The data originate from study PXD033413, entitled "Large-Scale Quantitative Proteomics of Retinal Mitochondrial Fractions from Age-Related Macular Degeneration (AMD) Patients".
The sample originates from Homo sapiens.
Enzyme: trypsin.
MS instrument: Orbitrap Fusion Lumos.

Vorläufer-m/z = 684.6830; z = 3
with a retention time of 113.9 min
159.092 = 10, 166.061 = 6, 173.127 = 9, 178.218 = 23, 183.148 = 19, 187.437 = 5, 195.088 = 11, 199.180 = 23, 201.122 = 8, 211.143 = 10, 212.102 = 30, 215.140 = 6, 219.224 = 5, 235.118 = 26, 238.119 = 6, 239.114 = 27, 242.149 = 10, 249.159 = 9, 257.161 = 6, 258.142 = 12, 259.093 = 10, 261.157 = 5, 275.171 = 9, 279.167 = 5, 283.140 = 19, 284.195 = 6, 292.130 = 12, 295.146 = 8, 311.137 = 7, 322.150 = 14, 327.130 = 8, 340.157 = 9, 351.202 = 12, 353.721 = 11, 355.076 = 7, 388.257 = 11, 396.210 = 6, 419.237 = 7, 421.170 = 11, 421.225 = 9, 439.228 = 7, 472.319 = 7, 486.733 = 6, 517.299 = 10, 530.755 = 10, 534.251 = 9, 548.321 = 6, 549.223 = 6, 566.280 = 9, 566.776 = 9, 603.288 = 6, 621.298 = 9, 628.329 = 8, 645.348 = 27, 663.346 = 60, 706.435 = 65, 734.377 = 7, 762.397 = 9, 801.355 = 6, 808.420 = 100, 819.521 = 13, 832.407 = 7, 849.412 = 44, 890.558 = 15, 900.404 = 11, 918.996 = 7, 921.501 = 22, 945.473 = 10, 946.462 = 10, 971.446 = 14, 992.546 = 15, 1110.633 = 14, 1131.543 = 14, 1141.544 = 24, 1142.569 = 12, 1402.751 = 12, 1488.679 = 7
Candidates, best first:
1. ADPHSLLDPNAIYQELQK 0.99
Modifications: none
Elemental formula: C91H142N24O30
Monoisotopic mass: 2051.0324 Da
Share of listed intensity explained: 41%
Precursor neutral mass: 2051.027 Da
Peak labels: 808.420: y6 | 663.346: PHSLLD internal | 849.412: b8 | 645.348: y5 | 921.501: y7 | 283.140: PNA internal | 992.546: y8 | 322.150: PHS internal | 1131.543: b11 | 258.142: y2-NH3 | 388.257: y3 | 421.170: YQE internal | 530.755: b10++ | 517.299: y4 | 946.462: b9 | 566.280: b11++ | 621.298: b6 | 275.171: y2 | 628.329: y5-NH3 | 327.130: DPN internal | 734.377: b7 | 548.321: PHSLL internal | 257.161: y2-H2O | 603.288: b6-H2O